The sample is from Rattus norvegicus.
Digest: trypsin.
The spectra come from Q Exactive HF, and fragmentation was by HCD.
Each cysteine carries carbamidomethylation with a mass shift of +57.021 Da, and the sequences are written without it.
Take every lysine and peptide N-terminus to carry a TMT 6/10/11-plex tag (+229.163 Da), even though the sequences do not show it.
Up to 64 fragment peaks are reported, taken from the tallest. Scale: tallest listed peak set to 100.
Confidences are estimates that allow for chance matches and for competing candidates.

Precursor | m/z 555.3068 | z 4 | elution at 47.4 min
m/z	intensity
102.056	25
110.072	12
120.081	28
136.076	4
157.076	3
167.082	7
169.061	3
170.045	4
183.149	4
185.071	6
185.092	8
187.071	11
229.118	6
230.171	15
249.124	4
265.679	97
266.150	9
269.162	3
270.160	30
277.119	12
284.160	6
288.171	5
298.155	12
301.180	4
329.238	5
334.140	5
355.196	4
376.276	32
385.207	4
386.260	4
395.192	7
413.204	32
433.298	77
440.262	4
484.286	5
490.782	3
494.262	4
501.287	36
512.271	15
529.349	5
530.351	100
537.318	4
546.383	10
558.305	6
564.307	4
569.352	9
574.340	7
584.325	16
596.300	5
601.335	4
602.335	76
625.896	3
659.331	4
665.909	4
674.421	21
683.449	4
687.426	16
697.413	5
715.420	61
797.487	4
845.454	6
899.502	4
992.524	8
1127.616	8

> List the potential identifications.
VGDTIPSVEVFEGEPGK
Certainty: very strong

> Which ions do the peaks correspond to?
376.276  y1+
433.298  y2+
530.351  y3+
265.679  y3++
845.454  y6+
992.524  y7+
329.238  b1+
386.260  b2+
501.287  b3+
602.335  b4+
715.420  b5+
899.502  b7+
1127.616  b9+
584.325  b4-H2O+
697.413  b5-H2O+
574.340  a4+
687.426  a5+
167.082  int. PS-H2O
169.061  int. EG-H2O
185.092  int. PS
187.071  int. EG
229.118  int. VE
249.124  int. FE-CO
266.150  int. PSV-H2O
277.119  int. FE
284.160  int. PSV
334.140  int. FEG
413.204  int. PSVE
512.271  int. PSVEV
102.056  imm E
120.081  imm F
230.171  cleaved tag

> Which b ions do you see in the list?
b1, b2, b3, b4, b5, b7 and b9.

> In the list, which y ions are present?
y1, y2, y3, y6 and y7.